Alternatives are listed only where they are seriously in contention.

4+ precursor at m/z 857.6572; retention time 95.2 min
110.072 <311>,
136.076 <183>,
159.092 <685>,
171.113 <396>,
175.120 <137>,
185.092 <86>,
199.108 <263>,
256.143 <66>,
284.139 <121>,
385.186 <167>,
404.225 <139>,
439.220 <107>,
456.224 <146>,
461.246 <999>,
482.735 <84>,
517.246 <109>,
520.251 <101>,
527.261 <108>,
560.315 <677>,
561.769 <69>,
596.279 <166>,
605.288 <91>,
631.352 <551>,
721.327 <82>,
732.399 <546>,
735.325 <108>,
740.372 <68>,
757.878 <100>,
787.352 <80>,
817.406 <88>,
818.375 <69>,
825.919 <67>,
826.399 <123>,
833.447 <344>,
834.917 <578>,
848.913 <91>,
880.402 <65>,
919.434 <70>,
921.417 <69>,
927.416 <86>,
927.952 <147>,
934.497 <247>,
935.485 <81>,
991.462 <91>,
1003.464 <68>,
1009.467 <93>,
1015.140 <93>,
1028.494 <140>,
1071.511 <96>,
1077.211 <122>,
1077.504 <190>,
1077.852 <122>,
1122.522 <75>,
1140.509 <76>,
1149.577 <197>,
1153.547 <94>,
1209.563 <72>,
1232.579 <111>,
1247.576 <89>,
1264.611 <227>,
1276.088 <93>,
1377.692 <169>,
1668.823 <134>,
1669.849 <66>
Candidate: TPWAAVNHSSASYSNWPGHLDSQTTTAVGSAAR [almost certain, 99%]
Modifications: none
Elemental formula: C148H219N45O50
Calculated mass: 3426.5977 Da
Mass error: +0.6 ppm
Cleavages seen: 24 of 32
Neutral mass: 3426.600 Da
Ions assigned:
* 461.246 = y5
* 159.092 = Imm-W
* 560.315 = y6
* 834.917 = y17²⁺
* 631.352 = y7
* 732.399 = y8
* 171.113 = a2
* 833.447 = y9
* 110.072 = Imm-H
* 199.108 = b2
* 934.497 = y10
* 1264.611 = y13
* 1149.577 = y12
* 136.076 = Imm-Y
* 1377.692 = y14
* 385.186 = b3
* 596.279 = b12-H2O²⁺
* 927.952 = y18²⁺
* 456.224 = b4
* 1028.494 = y20²⁺
* 404.225 = y4
* 175.120 = y1
* 1668.823 = y17
* 826.399 = y17-NH3²⁺
* 284.139 = internal PW
* 1232.579 = y24²⁺
* 517.246 = b10-H2O²⁺
* 527.261 = b5
* 439.220 = b8²⁺
* 520.251 = internal PGHLD
* 757.878 = y15²⁺
* 1153.547 = y22²⁺
* 1015.140 = y30³⁺
* 1276.088 = y25²⁺
* 605.288 = b12²⁺
* 991.462 = y29³⁺
* 1247.576 = b23²⁺
* 482.735 = b9²⁺
* 721.327 = b14-H2O²⁺
* 787.352 = b15²⁺
* 1122.522 = b11
* 1209.563 = b12
* 919.434 = y18-NH3²⁺
* 561.769 = b11²⁺
* 740.372 = b7
* 825.919 = y17-H2O²⁺
* 256.143 = internal PW-CO
* 880.402 = b16²⁺

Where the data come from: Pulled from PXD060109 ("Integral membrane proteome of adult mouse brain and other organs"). In terms of species, the sample is from Mus musculus. Sample details: genotype: wild type; material: bladder; extract: integral membrane fraction (carbonate-extracted); time: adult. Proteins were cut into peptides with trypsin.